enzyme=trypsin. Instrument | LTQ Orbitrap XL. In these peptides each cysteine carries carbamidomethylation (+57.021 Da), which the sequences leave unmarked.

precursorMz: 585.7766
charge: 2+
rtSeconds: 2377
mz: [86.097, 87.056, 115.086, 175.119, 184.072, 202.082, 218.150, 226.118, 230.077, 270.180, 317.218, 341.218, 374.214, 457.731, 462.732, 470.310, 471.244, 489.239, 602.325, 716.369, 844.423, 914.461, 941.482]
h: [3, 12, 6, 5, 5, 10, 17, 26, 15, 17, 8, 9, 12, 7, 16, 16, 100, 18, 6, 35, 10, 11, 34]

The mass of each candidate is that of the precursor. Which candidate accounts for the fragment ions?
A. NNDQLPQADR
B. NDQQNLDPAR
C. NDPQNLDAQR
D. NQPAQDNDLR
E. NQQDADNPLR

Option C.

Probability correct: 0.99
Fragment assignments: 86.097 [imm L/I], 87.056 [a1], 175.119 [y1], 202.082 [a2], 226.118 [int. PQ], 230.077 [b2], 374.214 [y3], 462.732 [y8-NH3++], 471.244 [y8++], 489.239 [y4], 602.325 [y5], 716.369 [y6], 844.423 [y7], 941.482 [y8]